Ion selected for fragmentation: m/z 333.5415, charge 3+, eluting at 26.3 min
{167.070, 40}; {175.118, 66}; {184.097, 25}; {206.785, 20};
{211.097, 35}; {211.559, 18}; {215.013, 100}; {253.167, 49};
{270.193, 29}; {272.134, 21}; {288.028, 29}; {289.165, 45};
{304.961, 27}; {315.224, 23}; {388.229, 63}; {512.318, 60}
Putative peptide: LRLEVVNR (prob. 0.99)
Modifications: none | Chemical formula: C43H79N15O12 | Precursor error: -0.6 ppm | Intensity explained: 51% | Backbone bonds with an ion: 5 of 7 | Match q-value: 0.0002 | Protein match: Putative acyl-[acyl-carrier-protein] desaturase DesA1 (desA1, P9WNZ7) | Taxon: Mycobacterium tuberculosis | Residues the ladder does not order: L1-R2, L3-E4
Peak annotations:
* 175.118 = y1
* 253.167 = b2-NH3
* 270.193 = b2
* 272.134 = y2-NH3
* 289.165 = y2
* 388.229 = y3
* 512.318 = b4

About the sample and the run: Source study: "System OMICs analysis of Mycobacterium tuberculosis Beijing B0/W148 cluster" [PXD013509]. The sample comes from Mycobacterium tuberculosis. Cells grown statically in Middlebrook 7H9 with OADC, bead-beating lysis, SDS/DTT, 1D SDS-PAGE, in-gel trypsin digestion (fractionated or total load), C18 cleanup; nano-LC C18 with Q Exactive HF, data-dependent top-25 HCD. Conditions of this sample: material: cells; medium: Middlebrook 7H9 with OADC; extract: whole-cell lysate, in-gel trypsin digest. Digestion protease: trypsin.